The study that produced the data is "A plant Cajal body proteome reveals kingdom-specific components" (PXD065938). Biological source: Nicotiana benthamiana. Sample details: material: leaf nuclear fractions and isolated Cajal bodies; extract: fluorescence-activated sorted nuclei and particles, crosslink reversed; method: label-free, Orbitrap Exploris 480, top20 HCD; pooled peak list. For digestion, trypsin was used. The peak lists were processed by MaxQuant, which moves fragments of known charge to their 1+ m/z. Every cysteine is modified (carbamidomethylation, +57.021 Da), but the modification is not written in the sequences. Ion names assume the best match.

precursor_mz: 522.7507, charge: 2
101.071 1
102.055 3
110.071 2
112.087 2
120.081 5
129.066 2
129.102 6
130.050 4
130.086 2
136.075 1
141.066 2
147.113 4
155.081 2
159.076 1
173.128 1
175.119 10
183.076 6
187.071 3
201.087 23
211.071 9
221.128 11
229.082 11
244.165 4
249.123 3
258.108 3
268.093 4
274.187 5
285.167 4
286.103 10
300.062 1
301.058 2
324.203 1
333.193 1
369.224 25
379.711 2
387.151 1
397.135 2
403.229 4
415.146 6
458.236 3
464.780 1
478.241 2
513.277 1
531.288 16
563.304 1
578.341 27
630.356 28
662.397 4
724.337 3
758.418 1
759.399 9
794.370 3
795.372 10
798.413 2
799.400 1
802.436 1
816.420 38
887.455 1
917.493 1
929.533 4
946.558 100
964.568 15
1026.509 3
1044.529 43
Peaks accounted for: 175.119 is y1 +R, 274.187 is y2 +V, 403.229 is y3 +E, 531.288 is y4 +Q, 630.356 is y5 +V, 759.399 is y6 +E, 816.420 is y7 +G, 887.455 is y8 +A, 229.082 is b2 +[Acetyl]-DA, 286.103 is b3 +G, 415.146 is b4 +E, 513.277 is y4-18, 798.413 is y7-18, 799.400 is y7-17, 211.071 is b2-18, 268.093 is b3-18, 397.135 is b4-18, 130.050 is a1, 201.087 is a2, 258.108 is a3, 387.151 is a4, 101.071 is immonium Q, 102.055 is immonium E, 112.087 is immonium R-17
First choice: [Acetyl]-DAGEVQEVR (70%)